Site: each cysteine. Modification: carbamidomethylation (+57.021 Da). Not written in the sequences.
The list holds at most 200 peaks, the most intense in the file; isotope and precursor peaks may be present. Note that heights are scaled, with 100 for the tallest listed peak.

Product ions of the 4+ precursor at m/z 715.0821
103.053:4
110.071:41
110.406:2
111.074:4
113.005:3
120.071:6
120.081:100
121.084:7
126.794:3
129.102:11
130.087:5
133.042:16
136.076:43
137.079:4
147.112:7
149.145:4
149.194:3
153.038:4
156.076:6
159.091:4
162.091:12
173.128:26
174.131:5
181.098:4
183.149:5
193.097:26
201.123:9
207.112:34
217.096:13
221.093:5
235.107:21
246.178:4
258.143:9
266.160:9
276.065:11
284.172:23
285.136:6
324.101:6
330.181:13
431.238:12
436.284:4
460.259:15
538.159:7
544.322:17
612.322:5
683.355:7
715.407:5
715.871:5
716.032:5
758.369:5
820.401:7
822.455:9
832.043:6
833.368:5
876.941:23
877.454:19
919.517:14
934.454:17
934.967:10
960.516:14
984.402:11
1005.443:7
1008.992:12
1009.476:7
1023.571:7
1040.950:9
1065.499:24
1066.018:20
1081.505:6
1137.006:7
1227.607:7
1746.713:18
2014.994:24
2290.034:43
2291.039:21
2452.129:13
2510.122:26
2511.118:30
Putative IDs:
#1 FSLGYCDFDLRPCHETTVDIFHK | secure, 99%
Formula: C128H185N33O38S2
Precursor mass error: -0.2 ppm
Bond coverage: 14 of 22
Measured neutral mass: 2856.299 Da
Order not shown by the fragments: F1-S2, G4-Y5, R11-E15, T16-V18
Fragment assignments: H immonium at 110.07, H immonium 13C at 111.07, F immonium at 120.08, F immonium 13C at 121.08, y1-H2O at 129.10, y1-NH3 at 130.09, C(cam) immonium at 133.04, Y immonium at 136.08, Y immonium 13C at 137.08, y1 at 147.11, int(SL-CO) at 173.13, int(SL-CO) 13C at 174.13, int(GY-CO) at 193.10, int(SL) at 201.12, a2 at 207.11, b2-H2O at 217.10, int(GY) at 221.09, b2 at 235.11, int(SLG) at 258.14, y2-H2O at 266.16, int(CD) at 276.07, y2 at 284.17, int(FH) at 285.14, int(YC) at 324.10, y5++ at 330.18, y3 at 431.24, int(CDFD) at 538.16, y4 at 544.32, y13++ at 820.40, y14++ at 876.94, y15++ at 934.45, y8 at 960.52, y17++ at 1065.50, y18-NH3++ at 1137.01, y16 at 2014.99, y18 at 2290.03, y18 13C at 2291.04, y20 at 2510.12, y20 13C at 2511.12

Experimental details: Digestion: trypsin. Data were collected on Orbitrap Fusion Lumos.